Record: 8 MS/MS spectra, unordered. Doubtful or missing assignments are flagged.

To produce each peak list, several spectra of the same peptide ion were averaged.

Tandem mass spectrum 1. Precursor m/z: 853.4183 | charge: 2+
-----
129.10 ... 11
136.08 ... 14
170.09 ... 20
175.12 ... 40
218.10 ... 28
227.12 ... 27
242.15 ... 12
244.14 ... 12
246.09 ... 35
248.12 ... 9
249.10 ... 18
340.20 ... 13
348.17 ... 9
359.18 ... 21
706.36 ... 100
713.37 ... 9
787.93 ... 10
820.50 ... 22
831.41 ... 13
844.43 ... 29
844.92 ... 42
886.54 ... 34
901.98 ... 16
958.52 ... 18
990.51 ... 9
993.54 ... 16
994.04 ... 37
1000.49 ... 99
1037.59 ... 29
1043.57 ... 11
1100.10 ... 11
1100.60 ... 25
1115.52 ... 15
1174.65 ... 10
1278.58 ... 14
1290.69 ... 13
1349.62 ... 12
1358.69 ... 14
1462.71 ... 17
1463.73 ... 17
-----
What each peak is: 175.12 [y1], 1000.49 [y8], 1115.52 [y9], 1278.58 [y10], 1349.62 [y11], 1462.71 [y12], 244.14 [b2], 706.36 [b6], 990.51 [b9], 227.12 [b2-NH3], 340.20 [b3-NH3], 136.08 [immonium Y], 1463.73 [y12 iso1]
First choice: SRLAYDGLNYNTYR
Posterior probability: 99%
Explained intensity: 43%

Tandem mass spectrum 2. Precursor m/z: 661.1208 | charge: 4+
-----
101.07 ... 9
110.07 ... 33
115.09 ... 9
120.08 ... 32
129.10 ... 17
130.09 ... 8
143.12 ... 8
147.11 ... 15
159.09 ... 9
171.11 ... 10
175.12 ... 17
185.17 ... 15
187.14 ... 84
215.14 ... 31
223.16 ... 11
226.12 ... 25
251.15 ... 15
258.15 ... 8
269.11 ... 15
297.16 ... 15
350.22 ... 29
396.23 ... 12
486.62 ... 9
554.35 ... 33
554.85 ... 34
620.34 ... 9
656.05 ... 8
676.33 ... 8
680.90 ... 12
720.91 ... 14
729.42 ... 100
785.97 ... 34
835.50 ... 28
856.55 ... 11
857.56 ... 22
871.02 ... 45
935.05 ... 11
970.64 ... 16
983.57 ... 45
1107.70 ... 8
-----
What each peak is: 175.12 [y1], 680.90 [y11(2+)], 729.42 [y12(2+)], 486.62 [y12(3+)], 785.97 [y13(2+)], 835.50 [y14(2+)], 871.02 [y15(2+)], 935.05 [y16(2+)], 983.57 [y17(2+)], 656.05 [y17(3+)], 215.14 [b2], 676.33 [b7], 720.91 [y12-NH3(2+)], 187.14 [a2], 143.12 [AV-CO internal], 171.11 [AV internal], 226.12 [PQ internal], 297.16 [PQA internal], 396.23 [PQAV internal], 101.07 [immonium Q], 110.07 [immonium H], 120.08 [immonium F]
First choice: TLADAGFPQAVIPPHERPFIPVLR
Posterior probability: 90%
Explained intensity: 67%

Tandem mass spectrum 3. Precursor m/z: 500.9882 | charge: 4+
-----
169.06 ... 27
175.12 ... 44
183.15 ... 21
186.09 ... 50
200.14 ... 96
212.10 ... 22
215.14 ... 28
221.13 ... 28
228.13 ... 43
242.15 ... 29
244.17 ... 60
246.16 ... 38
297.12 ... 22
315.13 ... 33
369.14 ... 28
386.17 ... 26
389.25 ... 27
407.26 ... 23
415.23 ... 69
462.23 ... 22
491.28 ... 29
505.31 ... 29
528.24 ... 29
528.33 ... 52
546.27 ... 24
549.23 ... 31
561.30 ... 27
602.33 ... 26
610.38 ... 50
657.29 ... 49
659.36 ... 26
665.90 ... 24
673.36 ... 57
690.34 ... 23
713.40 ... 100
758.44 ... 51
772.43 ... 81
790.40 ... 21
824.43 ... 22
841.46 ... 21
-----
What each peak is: 175.12 [y1], 246.16 [y2], 462.23 [y4], 561.30 [y5], 690.34 [y6], 221.13 [a2]
First choice: TFDTHPEGLNQAEVESAR
Posterior probability: 90%
Explained intensity: 12%

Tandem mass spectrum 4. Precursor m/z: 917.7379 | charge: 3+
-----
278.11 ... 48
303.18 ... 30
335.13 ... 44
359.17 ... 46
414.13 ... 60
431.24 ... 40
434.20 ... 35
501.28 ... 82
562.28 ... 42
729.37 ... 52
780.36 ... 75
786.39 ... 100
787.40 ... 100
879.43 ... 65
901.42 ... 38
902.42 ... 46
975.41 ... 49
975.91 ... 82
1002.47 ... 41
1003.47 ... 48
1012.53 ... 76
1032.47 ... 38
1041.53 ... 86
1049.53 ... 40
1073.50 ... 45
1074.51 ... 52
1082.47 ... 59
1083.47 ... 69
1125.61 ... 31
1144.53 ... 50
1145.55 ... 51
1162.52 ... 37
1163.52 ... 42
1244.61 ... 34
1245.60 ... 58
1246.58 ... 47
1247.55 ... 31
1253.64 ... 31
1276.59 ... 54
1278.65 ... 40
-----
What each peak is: 303.18 [y2], 431.24 [y3], 562.28 [y4], 1082.47 [y9], 1083.47 [y9 iso1]
First choice: TSWTDVLPEFGGDTYGSDNFMQQR
Posterior probability: 60%
Alternative assignments: other [40%]

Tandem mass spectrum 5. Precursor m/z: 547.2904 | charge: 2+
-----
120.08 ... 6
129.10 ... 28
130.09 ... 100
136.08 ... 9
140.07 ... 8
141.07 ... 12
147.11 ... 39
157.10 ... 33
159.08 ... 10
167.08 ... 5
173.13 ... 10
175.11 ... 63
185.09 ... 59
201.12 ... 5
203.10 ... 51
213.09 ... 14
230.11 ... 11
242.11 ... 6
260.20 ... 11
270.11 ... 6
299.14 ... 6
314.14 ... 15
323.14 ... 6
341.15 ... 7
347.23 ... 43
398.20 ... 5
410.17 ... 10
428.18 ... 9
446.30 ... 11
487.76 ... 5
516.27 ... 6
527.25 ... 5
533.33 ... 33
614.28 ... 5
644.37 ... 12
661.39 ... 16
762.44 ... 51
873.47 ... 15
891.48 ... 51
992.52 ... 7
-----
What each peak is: 147.11 [y1], 260.20 [y2], 347.23 [y3], 446.30 [y4], 533.33 [y5], 661.39 [y6], 762.44 [y7], 891.48 [y8], 992.52 [y9], 203.10 [b2], 129.10 [y1-H2O], 130.09 [y1-NH3], 644.37 [y6-NH3], 873.47 [y8-H2O], 487.76 [y9-H2O(2+)], 185.09 [b2-H2O], 314.14 [b3-H2O], 175.11 [a2], 173.13 [SI-CO internal], 201.12 [SI internal], 230.11 [TQ internal]
First choice: TTETQSVSIK
Posterior probability: 99%
Explained intensity: 79%

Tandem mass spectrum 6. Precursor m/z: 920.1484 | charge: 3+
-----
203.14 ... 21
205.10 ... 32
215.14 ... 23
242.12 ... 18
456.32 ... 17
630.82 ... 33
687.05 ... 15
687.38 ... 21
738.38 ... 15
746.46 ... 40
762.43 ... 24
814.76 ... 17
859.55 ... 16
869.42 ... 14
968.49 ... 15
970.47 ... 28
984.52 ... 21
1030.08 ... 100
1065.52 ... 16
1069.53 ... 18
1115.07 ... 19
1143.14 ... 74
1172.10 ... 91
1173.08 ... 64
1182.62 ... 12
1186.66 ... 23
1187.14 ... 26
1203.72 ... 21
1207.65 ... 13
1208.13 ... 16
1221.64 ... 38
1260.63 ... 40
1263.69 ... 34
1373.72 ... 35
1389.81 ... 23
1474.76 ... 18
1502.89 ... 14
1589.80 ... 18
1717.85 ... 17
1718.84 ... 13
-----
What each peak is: 746.46 [y6], 859.55 [y7], 1203.72 [y10], 1389.81 [y11], 1502.89 [y12], 1030.08 [y17(2+)], 1143.14 [y19(2+)], 1186.66 [y20(2+)], 1263.69 [y22(2+)], 205.10 [a2], 242.12 [GPS internal], 1187.14 [y20(2+) iso1]
First choice: TMGPSPEPNMTILWSEKLPLNFKK
Posterior probability: 90%
Explained intensity: 38%

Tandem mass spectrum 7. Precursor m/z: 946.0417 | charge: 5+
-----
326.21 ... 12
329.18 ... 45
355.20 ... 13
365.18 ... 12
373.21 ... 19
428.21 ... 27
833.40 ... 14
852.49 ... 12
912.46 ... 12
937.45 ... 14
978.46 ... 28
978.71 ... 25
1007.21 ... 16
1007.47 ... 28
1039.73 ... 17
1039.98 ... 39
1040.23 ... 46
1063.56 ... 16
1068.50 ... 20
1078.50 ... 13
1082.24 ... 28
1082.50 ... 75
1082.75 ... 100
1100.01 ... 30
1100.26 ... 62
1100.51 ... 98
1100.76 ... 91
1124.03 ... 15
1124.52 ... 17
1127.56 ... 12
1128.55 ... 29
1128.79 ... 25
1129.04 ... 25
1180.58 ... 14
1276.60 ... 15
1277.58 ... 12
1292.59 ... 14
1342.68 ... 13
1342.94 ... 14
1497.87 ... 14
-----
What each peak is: 373.21 [y3], 1124.52 [y19(2+)], 833.40 [y21(3+)], 329.18 [b3], 355.20 [y3-H2O], 365.18 [y6-H2O(2+)]
First choice: TNLAGLMDGYFHHEASIEGGQHLNVN(deam)VMNREMLLDAMENPEK
Posterior probability: 15%
Alternative assignments: TNLAGLMDGYFHHEASIEGGQHLN(deam)VNVMNREMLLDAMENPEK [15%]; TNLAGLMDGYFHHEASIEGGQHLNVNVMNREMLLDAMEN(deam)PEK [15%]; TNLAGLMDGYFHHEASIEGGQHLNVNVMN(deam)REMLLDAMENPEK [15%]; other [40%]
These differ only in where the modification sits.

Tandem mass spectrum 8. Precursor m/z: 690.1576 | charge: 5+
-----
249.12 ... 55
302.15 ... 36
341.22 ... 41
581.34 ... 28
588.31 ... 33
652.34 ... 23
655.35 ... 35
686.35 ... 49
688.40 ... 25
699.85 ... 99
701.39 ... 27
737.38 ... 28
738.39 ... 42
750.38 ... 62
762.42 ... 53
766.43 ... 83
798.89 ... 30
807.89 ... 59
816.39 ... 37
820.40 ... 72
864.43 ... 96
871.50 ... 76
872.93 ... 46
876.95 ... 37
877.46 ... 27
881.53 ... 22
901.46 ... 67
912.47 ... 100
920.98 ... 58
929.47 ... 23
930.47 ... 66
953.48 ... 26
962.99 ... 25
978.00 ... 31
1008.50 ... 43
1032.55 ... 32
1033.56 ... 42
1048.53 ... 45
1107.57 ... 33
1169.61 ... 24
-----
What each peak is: 655.35 [y5], 881.53 [y7], 766.43 [y13(2+)], 871.50 [y15(2+)], 581.34 [y15(3+)], 249.12 [b2], 302.15 [b3-H2O]
First choice: TFAQDLTNQKGEDAWPITSTTFILIHKDQK
Posterior probability: 60%
Alternative assignments: other [40%]

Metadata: In terms of species, the sample is from Escherichia coli. MS2 fragmentation method: HCD.